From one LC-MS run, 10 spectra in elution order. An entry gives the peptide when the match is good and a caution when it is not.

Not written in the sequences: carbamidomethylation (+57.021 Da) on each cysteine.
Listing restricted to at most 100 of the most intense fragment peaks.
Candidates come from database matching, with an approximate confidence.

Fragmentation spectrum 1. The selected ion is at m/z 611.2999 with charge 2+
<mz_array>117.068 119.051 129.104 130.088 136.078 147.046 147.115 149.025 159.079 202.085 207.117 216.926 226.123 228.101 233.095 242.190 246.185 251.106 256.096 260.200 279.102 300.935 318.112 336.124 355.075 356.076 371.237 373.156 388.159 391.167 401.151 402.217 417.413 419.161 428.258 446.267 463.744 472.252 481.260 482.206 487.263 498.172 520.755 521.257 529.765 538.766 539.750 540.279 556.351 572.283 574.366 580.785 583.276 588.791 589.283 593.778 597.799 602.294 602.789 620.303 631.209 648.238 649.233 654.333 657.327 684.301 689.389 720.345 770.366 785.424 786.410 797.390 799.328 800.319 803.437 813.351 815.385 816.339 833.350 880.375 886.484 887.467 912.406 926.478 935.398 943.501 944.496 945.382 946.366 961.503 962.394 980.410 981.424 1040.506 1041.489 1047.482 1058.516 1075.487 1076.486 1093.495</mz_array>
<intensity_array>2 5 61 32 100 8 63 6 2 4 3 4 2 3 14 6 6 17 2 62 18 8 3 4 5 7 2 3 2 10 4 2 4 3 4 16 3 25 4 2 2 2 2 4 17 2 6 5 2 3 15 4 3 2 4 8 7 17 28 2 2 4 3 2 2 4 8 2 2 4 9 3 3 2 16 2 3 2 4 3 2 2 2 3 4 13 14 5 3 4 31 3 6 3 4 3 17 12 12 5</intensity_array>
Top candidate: YDGT(-h2o)NDKGEIK
Posterior probability: 65%
Close rivals: YDGT(-h2o)NDKGELK (prob. 25%)
Observed mass: 1220.585 Da
Interpreted peaks (top candidate): imm. Y 136.078 | y1 147.115 | y2 260.200 | y1-H2O 129.104 | y1-NH3 130.088 | b9 962.394 | parent-NH3²⁺ 602.789 | y9²⁺ 472.252 | b2 279.102 | a2 251.106 | y10 1058.516 | parent-H2O²⁺ 602.294 | y10²⁺ 529.765 | y7 803.437 | y4 446.267 | y5 574.366 | y9 iso1 944.496 | y9 943.501 | b10 iso1 1076.486 | b10 1075.487 | a4 391.167 | y7-NH3 786.410 | y6 689.389 | y2-H2O 242.190 | b9-NH3 945.382 | b3 336.124 | y10-NH3²⁺ 521.257 | y10-NH3 1041.489 | y4-H2O 428.258 | b6 648.238 | b4-H2O 401.151 | b8 833.350 | y7-H2O 785.424 | y9-NH3²⁺ 463.744 | b4 419.161 | b3-H2O 318.112 | a10 1047.482 | y10-H2O 1040.506 | y9-NH3 926.478 | y7²⁺ 402.217 | y5-H2O 556.351 | b8-NH3 816.339 | b6-NH3 631.209 | y8 886.484 | internal DGT(-h2o) 256.096 | y3-H2O 371.237 | y10-H2O²⁺ 520.755

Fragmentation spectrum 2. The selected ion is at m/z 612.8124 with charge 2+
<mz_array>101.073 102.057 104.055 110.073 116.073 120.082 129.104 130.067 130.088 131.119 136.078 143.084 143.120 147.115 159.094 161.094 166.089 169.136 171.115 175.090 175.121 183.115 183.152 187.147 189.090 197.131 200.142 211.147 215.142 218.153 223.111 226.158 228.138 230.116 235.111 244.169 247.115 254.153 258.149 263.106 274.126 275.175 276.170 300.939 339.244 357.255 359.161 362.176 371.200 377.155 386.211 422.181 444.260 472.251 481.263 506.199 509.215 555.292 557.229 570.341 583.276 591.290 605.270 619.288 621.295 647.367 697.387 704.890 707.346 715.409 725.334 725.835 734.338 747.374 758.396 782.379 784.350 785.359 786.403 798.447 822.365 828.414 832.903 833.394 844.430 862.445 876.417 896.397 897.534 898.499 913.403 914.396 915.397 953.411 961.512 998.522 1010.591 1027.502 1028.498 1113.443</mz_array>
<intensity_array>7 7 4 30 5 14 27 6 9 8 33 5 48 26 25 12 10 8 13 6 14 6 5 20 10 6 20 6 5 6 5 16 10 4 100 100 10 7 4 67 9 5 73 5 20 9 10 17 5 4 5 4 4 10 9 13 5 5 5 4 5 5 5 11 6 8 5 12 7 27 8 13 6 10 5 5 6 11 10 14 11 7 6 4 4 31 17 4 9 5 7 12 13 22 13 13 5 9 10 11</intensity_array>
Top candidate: DFVM(ox)TQEIPK selected as M+1
Posterior probability: 99%
Close rivals: -
Calculated monoisotopic mass: 1222.5904 Da; Intensity explained: 43%; Backbone bonds with an ion: 6 of 9; Source protein: S1-like domain-containing RNA-binding protein (RAK27_17415, A0AAW9K9F3); Observed mass: 1223.610 Da (M+1 peak); Order taken from the database: D1-F2, T5-E7
Interpreted peaks: a2 235.111 | y2 244.169 | b2 263.106 | y7 862.445 | y6 715.409 | y1-H2O 129.104 | y1 147.115 | y3-H2O 339.244 | b3 362.176 | y2-H2O 226.158 | imm. F 120.082 | y7-CH4SO 798.447 | y8 961.512 | internal M(ox)TQE 506.199 | internal TQEI 472.251 | internal TQE 359.161 | y1-NH3 130.088 | y3 357.255 | y8²⁺ 481.263 | imm. E 102.057 | imm. Q 101.073 | b4 509.215 | internal QEI 371.200 | internal M(ox)TQ 377.155 | imm. M 104.055 | y7-H2O 844.430

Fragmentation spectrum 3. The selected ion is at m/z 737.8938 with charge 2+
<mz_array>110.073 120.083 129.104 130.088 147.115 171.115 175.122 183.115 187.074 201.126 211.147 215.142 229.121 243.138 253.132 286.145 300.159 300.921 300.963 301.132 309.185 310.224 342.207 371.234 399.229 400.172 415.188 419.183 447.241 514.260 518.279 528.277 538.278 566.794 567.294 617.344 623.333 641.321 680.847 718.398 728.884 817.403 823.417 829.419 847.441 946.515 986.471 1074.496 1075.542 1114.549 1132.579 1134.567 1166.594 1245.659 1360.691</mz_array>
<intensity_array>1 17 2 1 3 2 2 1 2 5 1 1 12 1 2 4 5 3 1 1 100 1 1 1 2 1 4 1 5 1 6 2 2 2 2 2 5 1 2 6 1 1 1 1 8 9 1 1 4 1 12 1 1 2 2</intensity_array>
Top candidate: IDIGEVETVAHYK selected as M+1
Posterior probability: 99%
Close rivals: -
Calculated monoisotopic mass: 1472.7511 Da; Intensity explained: 43%; Backbone bonds with an ion: 11 of 12; Source protein: Acyl-CoA dehydratase activase-related protein (RAK27_08975, A0AAW9JT65); Observed mass: 1473.773 Da (M+1 peak); Order taken from the database: H11-Y12
Interpreted peaks: y10 1132.579 | b2 229.121 | y8 946.515 | y7 847.441 | y6 718.398 | y4 518.279 | y11²⁺ 623.333 | a2 201.126 | y3 447.241 | internal IGE 300.159 | internal DIGE 415.188 | y9 1075.542 | internal DIG 286.145 | y1 147.115 | b5 528.277 | y11 1245.659 | y10²⁺ iso1 567.294 | b4 399.229 | y1-H2O 129.104 | y5 617.344 | y9²⁺ 538.278 | y10²⁺ 566.794 | y12 1360.691 | y12²⁺ 680.847 | imm. H 110.073 | b3 342.207 | y1-NH3 130.088 | a4 371.234 | y7-H2O 829.419 | parent-NH3²⁺ 728.884

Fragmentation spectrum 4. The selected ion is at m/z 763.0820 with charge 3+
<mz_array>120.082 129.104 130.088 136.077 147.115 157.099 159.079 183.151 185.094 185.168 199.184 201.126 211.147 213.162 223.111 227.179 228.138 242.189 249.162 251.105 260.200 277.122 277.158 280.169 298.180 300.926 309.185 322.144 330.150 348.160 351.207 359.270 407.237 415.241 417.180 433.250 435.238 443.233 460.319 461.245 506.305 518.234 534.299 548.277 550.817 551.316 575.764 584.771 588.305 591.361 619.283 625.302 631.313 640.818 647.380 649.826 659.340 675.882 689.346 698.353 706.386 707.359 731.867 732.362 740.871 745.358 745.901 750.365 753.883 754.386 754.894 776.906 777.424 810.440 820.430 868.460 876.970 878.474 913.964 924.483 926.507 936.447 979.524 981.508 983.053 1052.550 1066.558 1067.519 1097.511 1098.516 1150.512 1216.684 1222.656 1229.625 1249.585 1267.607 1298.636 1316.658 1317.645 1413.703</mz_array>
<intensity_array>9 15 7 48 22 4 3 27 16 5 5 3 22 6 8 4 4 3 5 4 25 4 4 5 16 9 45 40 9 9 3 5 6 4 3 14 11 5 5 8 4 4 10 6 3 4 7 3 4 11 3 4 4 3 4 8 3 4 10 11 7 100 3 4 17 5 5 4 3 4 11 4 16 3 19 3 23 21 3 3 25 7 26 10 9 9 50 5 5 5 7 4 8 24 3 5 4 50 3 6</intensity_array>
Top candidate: TGYIVISSDKGLAGNYNSSVIK selected as M+1
Posterior probability: 99%
Close rivals: -
Calculated monoisotopic mass: 2285.1903 Da; Intensity explained: 30%; Backbone bonds with an ion: 16 of 21; Observed mass: 2286.224 Da (M+1 peak); Order taken from the database: T1-G2, S8-D9, G11-L12, N17-S19
Interpreted peaks: imm. Y 136.077 | b3 322.144 | y2 260.200 | y18²⁺ 926.507 | y17²⁺ 876.970 | y1 147.115 | b16²⁺ 820.430 | y1-H2O 129.104 | internal GYIV 433.250 | y9 981.508 | b5 534.299 | y19²⁺ 983.053 | y10 1052.550 | y12 1222.656 | y1-NH3 130.088 | y3 359.270 | b6 647.380 | a5 506.305 | y13²⁺ 675.882 | y15²⁺ 776.906 | b2 159.079 | y7 810.440 | y17-NH3²⁺ 868.460 | y2-H2O 242.189 | y8 924.483

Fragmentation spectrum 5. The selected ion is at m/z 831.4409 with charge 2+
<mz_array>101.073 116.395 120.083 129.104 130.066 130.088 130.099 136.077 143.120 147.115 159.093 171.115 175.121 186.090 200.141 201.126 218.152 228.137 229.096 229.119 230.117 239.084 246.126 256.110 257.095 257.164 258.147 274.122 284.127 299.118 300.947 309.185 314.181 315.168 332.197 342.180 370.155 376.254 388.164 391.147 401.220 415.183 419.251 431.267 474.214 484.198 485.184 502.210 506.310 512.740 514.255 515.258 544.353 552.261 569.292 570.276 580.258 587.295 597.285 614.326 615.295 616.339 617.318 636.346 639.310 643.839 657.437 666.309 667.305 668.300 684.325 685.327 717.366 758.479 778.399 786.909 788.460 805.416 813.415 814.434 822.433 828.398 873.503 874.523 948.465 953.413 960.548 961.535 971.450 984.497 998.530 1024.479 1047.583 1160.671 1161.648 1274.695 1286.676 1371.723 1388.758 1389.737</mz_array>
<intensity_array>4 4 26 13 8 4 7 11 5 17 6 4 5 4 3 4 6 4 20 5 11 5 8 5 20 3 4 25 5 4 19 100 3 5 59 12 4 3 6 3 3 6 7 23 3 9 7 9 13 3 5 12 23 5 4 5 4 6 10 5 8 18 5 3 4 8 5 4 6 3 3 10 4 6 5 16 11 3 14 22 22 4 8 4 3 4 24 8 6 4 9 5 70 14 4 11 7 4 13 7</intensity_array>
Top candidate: AW(ox)NNLSSDTILVGQK
Posterior probability: 75%
Close rivals: -
Observed mass: 1660.867 Da
Interpreted peaks: y10 1047.583 | y3 332.197 | b2 274.122 | y9 960.548 | y4 431.267 | y5 544.353 | parent-H2O²⁺ 822.433 | internal NN 229.096 | y1 147.115 | y14-H2O²⁺ 786.909 | y11 1160.671 | y13 1388.758 | y1-H2O 129.104 | internal NNL 342.180 | b5-H2O 597.285 | b4 502.210 | b4-H2O 484.198 | a2 246.126 | b5 615.295 | b4-NH3 485.184 | imm. W 159.093 | b3 388.164 | y7 758.479 | y3-NH3 315.168 | y6 657.437 | b2-H2O 256.110 | b3-H2O 370.155 | y13-NH3 1371.723 | internal GQ 186.090 | y2-NH3 258.147 | internal LS 201.126 | y1-NH3 130.088 | imm. Q 101.073 | internal NL 228.137 | b6-H2O 684.325 | a4 474.214 | internal NL-CO 200.141 | y2-H2O 257.164

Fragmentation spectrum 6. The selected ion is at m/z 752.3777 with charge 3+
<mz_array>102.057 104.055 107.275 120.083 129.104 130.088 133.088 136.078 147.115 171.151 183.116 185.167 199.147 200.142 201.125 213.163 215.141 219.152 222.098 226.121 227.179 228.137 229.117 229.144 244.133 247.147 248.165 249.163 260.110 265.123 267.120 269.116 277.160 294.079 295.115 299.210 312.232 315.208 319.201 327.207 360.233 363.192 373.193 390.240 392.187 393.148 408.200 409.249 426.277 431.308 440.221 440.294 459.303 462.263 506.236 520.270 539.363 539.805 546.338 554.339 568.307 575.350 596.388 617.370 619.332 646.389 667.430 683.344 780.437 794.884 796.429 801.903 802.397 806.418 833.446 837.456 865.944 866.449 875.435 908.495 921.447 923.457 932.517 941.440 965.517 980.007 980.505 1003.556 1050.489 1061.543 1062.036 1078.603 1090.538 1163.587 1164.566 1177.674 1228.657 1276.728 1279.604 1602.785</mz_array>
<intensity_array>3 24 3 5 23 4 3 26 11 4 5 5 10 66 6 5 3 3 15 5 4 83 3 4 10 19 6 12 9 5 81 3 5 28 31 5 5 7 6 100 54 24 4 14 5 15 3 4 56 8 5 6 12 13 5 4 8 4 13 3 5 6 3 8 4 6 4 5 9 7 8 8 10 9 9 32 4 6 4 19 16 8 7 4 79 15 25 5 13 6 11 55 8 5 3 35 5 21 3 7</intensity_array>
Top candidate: MYIDKPGGIDIEDCALVSEK selected as M+2
Posterior probability: 99%
Close rivals: -
Calculated monoisotopic mass: 2252.0705 Da; Intensity explained: 35%; Backbone bonds with an ion: 14 of 19; Source protein: Ribosome maturation factor RimP (rimP, A0AAW9JNE5); Observed mass: 2254.111 Da (M+2 peak); Order taken from the database: P6-D10, S18-E19
Interpreted peaks: internal GGI 228.137 | a2 267.120 | b2 295.115 | imm. Y 136.078 | y18²⁺ iso1 980.505 | y3 363.192 | imm. M 104.055 | y1-H2O 129.104 | y8 921.447 | y18²⁺ 980.007 | y9 1050.489 | y4 462.263 | y1 147.115 | y19²⁺ iso1 1062.036 | y15²⁺ iso1 802.397 | y7 806.418 | b10 1090.538 | y17²⁺ 923.457 | y15²⁺ 801.903 | y15 1602.785 | y19²⁺ 1061.543 | y5 575.350 | y6 646.389 | y16²⁺ iso1 866.449 | internal YID 392.187 | internal PGGID 440.221 | y10 1163.587 | y1-NH3 130.088 | y16²⁺ 865.944 | imm. E 102.057 | b3 408.200

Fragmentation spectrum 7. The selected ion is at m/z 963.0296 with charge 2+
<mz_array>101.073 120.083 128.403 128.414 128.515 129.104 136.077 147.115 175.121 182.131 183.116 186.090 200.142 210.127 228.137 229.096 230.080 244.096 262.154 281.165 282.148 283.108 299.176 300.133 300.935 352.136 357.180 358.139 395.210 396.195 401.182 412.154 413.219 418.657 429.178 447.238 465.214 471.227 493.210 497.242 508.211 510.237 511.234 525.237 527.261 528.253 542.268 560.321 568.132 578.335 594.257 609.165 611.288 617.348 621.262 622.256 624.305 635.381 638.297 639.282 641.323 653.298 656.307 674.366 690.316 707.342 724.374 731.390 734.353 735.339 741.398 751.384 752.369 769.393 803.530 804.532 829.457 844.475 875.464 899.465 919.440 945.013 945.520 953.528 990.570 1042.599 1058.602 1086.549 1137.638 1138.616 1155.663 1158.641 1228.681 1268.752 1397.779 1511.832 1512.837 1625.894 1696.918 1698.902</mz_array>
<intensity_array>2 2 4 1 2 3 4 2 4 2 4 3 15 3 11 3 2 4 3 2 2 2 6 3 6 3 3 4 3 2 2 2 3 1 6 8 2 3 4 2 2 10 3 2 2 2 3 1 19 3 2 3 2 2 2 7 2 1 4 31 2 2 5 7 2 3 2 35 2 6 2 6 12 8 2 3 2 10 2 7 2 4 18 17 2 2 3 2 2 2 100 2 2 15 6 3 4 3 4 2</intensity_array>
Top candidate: QVANNELPLTIGGGIGQSR selected as M+1
Posterior probability: 99%
Close rivals: -
Calculated monoisotopic mass: 1923.0174 Da; Intensity explained: 73%; Backbone bonds with an ion: 16 of 18; Source protein: Aspartate--ammonia ligase (asnA, A0AAW9JTR1); Observed mass: 1924.045 Da (M+1 peak); Order taken from the database: Q1-V2, G16-Q17
Interpreted peaks: y12 1155.663 | y8 731.390 | b6-NH3 639.282 | y10 945.520 | parent-H2O²⁺ 953.528 | y13 1268.752 | a2 200.142 | b7-NH3 752.369 | b2 228.137 | y9 844.475 | b5-NH3 510.237 | y4 447.238 | b7 769.393 | y7 674.366 | y14 1397.779 | b3 299.176 | internal ANNE 429.178 | b7-H2O 751.384 | b6 656.307 | y17 1696.918 | b6-H2O 638.297 | y15 iso1 1512.837 | internal NE 244.096 | y1 175.121 | internal NNE 358.139 | internal NEL 357.180 | y16 1625.894 | y2 262.154 | y12²⁺ 578.335 | internal AN 186.090 | y15 1511.832 | internal ANN 300.133 | y11 1058.602 | b4-H2O 395.210 | b2-H2O 210.127 | internal NN 229.096 | internal NNEL 471.227 | b4 413.219 | y12-H2O 1137.638 | a7 741.398 | a1 101.073 | b5 527.261 | b3-H2O 281.165 | b4-NH3 396.195 | b3-NH3 282.148 | y6 617.348 | y5 560.321

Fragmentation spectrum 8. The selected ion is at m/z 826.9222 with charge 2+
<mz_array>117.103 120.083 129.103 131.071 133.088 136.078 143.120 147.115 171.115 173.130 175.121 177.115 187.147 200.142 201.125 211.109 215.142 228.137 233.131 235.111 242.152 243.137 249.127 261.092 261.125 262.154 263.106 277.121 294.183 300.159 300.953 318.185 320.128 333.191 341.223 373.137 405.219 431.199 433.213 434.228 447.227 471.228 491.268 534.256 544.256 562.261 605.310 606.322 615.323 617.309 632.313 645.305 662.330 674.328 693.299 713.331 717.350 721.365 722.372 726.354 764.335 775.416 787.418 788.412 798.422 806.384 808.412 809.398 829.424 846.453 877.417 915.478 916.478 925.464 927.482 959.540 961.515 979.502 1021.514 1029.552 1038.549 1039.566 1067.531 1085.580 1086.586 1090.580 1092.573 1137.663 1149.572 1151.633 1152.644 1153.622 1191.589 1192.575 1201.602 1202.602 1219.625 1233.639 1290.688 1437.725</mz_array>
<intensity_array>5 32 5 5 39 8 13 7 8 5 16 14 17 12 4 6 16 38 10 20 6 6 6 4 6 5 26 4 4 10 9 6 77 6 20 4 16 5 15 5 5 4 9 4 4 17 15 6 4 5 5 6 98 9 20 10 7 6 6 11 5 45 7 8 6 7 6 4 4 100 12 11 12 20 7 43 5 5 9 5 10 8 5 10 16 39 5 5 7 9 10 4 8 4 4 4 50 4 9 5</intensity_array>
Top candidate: DFGIEMIAIGNGTASR selected as M+1
Posterior probability: 99%
Close rivals: -
Calculated monoisotopic mass: 1650.8036 Da; Intensity explained: 58%; Backbone bonds with an ion: 13 of 15; Source protein: Tex family protein (RAK27_02240, A0AAW9K2F2); Observed mass: 1651.830 Da (M+1 peak); Order taken from the database: D1-F2, G12-T13
Interpreted peaks: y9 846.453 | y7 662.330 | b3 320.128 | y12 1219.625 | y8 775.416 | y10 959.540 | y11 1090.580 | imm. F 120.083 | b2 263.106 | b6 693.299 | a2 235.111 | b5 562.261 | internal IE-CO 215.142 | y1 175.121 | a4 405.219 | b4 433.213 | y6 605.310 | internal GI-CO 143.120 | b8 877.417 | internal GIE 300.159 | y5 491.268 | internal GI 171.115 | b7 806.384 | y7-NH3 645.305 | y3 333.191 | internal IE 243.137 | internal AIG 242.152 | internal FGI 318.185 | y2 262.154 | internal FGIE 447.227 | internal GIEM 431.199 | y12-NH3 1202.602 | y9-NH3 829.424 | internal EM 261.092

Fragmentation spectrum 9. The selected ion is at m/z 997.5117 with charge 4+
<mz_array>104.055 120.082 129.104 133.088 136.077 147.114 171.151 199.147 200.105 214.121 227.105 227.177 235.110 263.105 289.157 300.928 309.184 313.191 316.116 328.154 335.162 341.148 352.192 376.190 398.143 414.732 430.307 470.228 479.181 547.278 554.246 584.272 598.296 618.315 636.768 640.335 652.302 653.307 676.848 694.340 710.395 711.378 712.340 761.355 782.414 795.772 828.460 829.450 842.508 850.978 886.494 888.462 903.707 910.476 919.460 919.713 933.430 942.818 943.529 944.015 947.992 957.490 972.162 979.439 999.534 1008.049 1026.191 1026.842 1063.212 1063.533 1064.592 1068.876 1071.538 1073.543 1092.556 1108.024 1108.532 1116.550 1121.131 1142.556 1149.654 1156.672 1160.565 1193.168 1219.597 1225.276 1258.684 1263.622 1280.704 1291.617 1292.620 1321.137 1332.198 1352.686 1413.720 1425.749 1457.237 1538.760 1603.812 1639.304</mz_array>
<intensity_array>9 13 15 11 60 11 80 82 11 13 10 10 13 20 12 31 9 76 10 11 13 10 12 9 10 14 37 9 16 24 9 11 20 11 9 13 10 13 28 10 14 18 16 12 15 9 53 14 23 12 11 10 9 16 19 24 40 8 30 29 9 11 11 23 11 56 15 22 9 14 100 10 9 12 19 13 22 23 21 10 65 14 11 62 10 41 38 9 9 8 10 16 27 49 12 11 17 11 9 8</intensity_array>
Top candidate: VVNPETAAQYSYM(ox)MSGIIENASEISKGEKPVTDLGIK selected as M+1
Posterior probability: 90%
Close rivals: VVNPETAAQYSYMM(ox)SGIIENASEISKGEKPVTDLGIK selected as M+1 (prob. 10%)
Calculated monoisotopic mass: 3984.9700 Da; Intensity explained: 58%; Backbone bonds with an ion: 22 of 36; Source protein: Peptide ABC transporter substrate-binding protein (RAK27_15790, A0AAW9JWV7); Observed mass: 3986.018 Da (M+1 peak); Order taken from the database: P4-T6, S22-K26, G27-K29, P30-D33, L34-I36
Interpreted peaks (top candidate): y20²⁺ 1064.592 | b2 199.147 | a2 171.151 | b3 313.191 | y22²⁺ 1149.654 | y23²⁺ 1193.168 | imm. Y 136.077 | y19²⁺ 1008.049 | y34³⁺ 1225.276 | y24²⁺ 1258.684 | y4 430.307 | y18²⁺ 943.529 | y25²⁺ 1332.198 | y8 842.508 | y21²⁺ 1121.131 | y30³⁺ 1092.556 | b7 711.378 | y27²⁺ 1457.237 | b9 910.476 | b8 782.414 | y28³⁺ 1026.191 | y1-H2O 129.104 | y11 1156.672 | b6 640.335 | internal VN 214.121 | b10 1073.543 | y16²⁺ 850.978 | y26²⁺ 1413.720 | b11 1160.565 | internal AQ 200.105 | internal PET 328.154 | y17²⁺ 886.494 | y28²⁺ 1538.760 | y1 147.114 | y19-NH3²⁺ 999.534 | internal PE 227.105 | y25³⁺ 888.462 | internal SYM(ox) 398.143 | b7-NH3 694.340 | b11-H2O 1142.556 | y29³⁺ 1068.876 | internal NPE 341.148 | internal II 227.177 | internal PETAA 470.228 | imm. M 104.055 | y23³⁺ 795.772 | y26³⁺ 942.818

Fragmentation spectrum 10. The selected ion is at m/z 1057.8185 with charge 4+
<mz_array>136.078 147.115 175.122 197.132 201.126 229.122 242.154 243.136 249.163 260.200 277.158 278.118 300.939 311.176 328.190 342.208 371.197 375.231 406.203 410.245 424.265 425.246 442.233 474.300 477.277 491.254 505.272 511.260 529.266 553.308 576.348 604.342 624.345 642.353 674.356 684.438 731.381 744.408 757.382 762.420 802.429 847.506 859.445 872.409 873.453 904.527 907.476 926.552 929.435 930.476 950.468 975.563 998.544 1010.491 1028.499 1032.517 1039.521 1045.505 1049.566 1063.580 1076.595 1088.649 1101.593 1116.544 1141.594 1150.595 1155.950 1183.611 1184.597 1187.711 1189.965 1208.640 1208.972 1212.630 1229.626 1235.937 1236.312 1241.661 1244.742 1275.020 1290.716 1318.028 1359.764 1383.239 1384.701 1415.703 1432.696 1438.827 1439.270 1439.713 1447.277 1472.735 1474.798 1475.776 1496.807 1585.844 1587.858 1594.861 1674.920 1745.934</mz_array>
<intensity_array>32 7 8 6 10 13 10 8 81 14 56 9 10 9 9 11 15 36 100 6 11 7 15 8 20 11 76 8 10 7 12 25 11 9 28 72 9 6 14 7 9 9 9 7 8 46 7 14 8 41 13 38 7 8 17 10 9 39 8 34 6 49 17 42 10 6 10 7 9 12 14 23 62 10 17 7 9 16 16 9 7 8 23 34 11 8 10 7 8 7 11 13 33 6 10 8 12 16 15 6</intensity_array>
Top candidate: YIEVVGTYNPVVQPAAVKVEEEKVLGWLAN(deam)GAQPSDTVR selected as M+1
Posterior probability: 90%
Close rivals: -
Calculated monoisotopic mass: 4226.1899 Da; Intensity explained: 56%; Backbone bonds with an ion: 19 of 38; Source protein: Small ribosomal subunit protein bS16 (rpsP, A0AAW9K9C2); Observed mass: 4227.245 Da (M+1 peak); Order taken from the database: Y1-I2, G6-T7, P10-V11, P14-L25, A32-Q33, P34-V38
Interpreted peaks: b3 406.203 | a2 249.163 | b4 505.272 | y34³⁺ iso1 1208.972 | b2 277.158 | y11 1116.544 | y9 930.476 | y10 1045.505 | y26²⁺ 1383.239 | y30³⁺ 1063.580 | imm. Y 136.078 | y6 674.356 | b5 604.342 | y34³⁺ 1208.640 | a4 477.277 | y31³⁺ 1101.593 | y12 1229.626 | y30²⁺ 1594.861 | y35³⁺ 1241.661 | y14 1472.735 | internal EV 229.122 | a5 576.348 | internal IEV 342.208 | y27²⁺ 1447.277 | y21-NH3²⁺ 1141.594 | internal TV 201.126 | y32³⁺ 1155.950 | internal AAV 242.154 | y28²⁺ 1496.807 | internal NPV 311.176 | internal YN 278.118 | internal EVV 328.190 | b9 1039.521 | y13 1415.703 | y1 175.122 | y30-H2O²⁺ 1585.844 | internal IE 243.136 | y8 873.453 | b8-H2O 907.476 | b7 762.420 | internal PV 197.132 | b7-H2O 744.408 | internal NPVV 410.245

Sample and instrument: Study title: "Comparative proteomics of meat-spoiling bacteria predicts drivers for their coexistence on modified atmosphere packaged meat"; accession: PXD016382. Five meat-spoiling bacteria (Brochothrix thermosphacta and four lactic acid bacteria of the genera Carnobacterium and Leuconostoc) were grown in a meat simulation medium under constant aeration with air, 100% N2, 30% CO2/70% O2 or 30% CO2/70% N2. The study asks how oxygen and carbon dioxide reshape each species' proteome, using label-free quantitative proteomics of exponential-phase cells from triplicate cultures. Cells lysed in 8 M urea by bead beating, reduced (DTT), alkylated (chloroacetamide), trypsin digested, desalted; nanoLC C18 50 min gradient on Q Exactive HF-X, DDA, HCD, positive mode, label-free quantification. The sample: material: bacterial cells; medium: meat simulation medium; time: exponential growth phase. Cleavage enzyme: trypsin. Fragmentation by HCD; spectra measured on Q Exactive HF-X.